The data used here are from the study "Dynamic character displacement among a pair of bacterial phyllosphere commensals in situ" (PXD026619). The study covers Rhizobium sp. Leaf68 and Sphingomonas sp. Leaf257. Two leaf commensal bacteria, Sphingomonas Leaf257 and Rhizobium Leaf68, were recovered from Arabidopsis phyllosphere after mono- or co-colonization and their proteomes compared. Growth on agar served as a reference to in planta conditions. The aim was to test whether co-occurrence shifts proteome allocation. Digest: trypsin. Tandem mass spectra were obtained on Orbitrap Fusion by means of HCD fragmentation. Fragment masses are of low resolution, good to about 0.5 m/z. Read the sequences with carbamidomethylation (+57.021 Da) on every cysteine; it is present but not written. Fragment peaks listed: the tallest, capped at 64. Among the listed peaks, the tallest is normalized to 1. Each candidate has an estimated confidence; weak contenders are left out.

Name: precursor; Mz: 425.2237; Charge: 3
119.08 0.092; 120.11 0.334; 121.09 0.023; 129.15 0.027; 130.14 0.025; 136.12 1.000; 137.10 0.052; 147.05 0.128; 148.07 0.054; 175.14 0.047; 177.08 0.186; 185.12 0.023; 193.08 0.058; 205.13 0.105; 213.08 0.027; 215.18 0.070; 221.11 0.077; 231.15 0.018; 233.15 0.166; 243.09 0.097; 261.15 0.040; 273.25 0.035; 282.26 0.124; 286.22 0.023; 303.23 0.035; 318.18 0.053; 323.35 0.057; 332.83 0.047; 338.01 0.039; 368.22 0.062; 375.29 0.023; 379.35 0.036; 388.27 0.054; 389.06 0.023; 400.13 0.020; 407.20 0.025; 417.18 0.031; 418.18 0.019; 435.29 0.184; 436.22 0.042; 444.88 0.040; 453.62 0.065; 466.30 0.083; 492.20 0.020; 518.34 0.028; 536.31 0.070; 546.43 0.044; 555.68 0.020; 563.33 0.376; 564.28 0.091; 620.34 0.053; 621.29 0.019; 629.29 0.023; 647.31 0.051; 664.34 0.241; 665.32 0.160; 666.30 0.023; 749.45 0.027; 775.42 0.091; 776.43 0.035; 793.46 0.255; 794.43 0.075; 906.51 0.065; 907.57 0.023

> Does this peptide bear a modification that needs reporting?
No.

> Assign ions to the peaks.
147.05 y1; 303.23 y2; 466.30 y3; 563.33 y4; 282.26 y4^2; 664.34 y5; 332.83 y5^2; 793.46 y6; 906.51 y7; 221.11 b2; 368.22 b3; 129.15 y1-H2O; 286.22 y2-NH3; 775.42 y6-H2O; 193.08 a2; 120.11 immonium F; 136.12 immonium Y; 794.43 y6 isotope; 907.57 y7 isotope

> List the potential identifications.
1) YGFIETPYRK [99%]